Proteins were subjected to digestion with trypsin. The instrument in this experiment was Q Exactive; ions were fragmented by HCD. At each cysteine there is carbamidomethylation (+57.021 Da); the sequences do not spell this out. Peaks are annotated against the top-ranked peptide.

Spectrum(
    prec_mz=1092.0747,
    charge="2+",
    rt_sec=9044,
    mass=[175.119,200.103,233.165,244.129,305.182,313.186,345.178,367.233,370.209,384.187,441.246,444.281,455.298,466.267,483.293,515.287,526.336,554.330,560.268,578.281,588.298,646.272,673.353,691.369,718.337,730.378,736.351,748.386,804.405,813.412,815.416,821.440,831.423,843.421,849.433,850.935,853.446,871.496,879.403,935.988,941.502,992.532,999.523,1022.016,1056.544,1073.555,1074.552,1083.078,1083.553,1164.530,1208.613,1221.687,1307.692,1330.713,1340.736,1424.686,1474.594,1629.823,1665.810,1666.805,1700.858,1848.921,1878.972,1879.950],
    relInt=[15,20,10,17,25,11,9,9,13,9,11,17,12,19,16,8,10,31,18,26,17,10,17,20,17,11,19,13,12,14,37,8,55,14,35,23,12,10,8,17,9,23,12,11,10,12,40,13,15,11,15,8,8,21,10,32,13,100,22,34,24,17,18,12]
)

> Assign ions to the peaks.
200.103 → b2
305.182 → y3
313.186 → b3
370.209 → b4
455.298 → a5
466.267 → b5-17
483.293 → b5
526.336 → a6
554.330 → b6
588.298 → y6
815.416 → y16(2+)
843.421 → y9
850.935 → y17(2+)
853.446 → b9
935.988 → y19(2+)
992.532 → y20(2+)
999.523 → y10
1083.078 → prec-18(2+)
1330.713 → y13
1340.736 → b13
1629.823 → y16
1700.858 → y17
1878.972 → b19

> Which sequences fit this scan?
1. AQLGLAPSDAFIRPSAPADTGK	99%

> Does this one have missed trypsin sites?
Zero.

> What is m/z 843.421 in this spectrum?
The ion at m/z 843.421 is y9, corresponding to the last 9 residues (PSAPADTGK), charge 1+.

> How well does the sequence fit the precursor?
Since the calculated m/z is 1092.0764, the error works out to -1.5 ppm.

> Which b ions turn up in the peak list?
b2, b3, b4, b5, b6, b9, b13 and b19.